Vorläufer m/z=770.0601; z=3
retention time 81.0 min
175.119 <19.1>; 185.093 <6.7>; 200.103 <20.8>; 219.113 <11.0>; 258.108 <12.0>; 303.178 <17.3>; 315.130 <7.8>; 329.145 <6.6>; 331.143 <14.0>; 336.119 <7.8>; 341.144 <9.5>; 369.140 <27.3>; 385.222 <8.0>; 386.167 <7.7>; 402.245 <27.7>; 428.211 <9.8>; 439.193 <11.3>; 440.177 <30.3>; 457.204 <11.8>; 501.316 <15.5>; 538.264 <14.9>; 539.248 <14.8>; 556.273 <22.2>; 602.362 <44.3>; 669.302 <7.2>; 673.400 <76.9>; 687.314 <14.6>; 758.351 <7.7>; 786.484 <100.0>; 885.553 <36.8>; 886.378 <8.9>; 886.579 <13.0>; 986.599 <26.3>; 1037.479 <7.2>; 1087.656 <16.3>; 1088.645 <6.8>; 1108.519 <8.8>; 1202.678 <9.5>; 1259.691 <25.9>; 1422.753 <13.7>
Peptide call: QADAAVMAQYGDTTVLATVVGAR [99%]
Calculated mass: 2307.1529 Da; Bonds covered: 20 of 22; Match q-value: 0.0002; Measured neutral mass: 2307.158 Da; Order not shown by the fragments: Q1-A2, G21-A22
Identified fragments: y8 = 786.484, y7 = 673.400, y6 = 602.362, y9 = 885.553, b5-NH3 = 440.177, y4 = 402.245, b4-NH3 = 369.140, y10 = 986.599, y13 = 1259.691, b6 = 556.273, b2 = 200.103, y1 = 175.119, y3 = 303.178, y11 = 1087.656, y5 = 501.316, b6-H2O = 538.264, b6-NH3 = 539.248, b7 = 687.314, internal-MAQ = 331.143, y14 = 1422.753, internal-ADA = 258.108, b5 = 457.204, b5-H2O = 439.193, y12 = 1202.678, y4-NH3 = 385.222, internal-YGD = 336.119, b3 = 315.130, b8 = 758.351, b4 = 386.167, b7-H2O = 669.302, internal-ADAA = 329.145

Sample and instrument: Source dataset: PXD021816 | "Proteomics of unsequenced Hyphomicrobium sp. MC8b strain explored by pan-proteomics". This one is from Hyphomicrobium sp. MC8b. Differential label-free shotgun proteomics of the unsequenced dichloromethane-degrading bacterium Hyphomicrobium sp. MC8b grown with dichloromethane or methanol as sole carbon source (five biological replicates each in the study), searched against a pan-proteome database of 13 Hyphomicrobium genomes. The aim was to identify proteins needed for dichloromethane degradation, notably the DcmA dehalogenase. The protein sample was treated with trypsin for digestion. Tandem mass spectra were obtained on Q Exactive HF.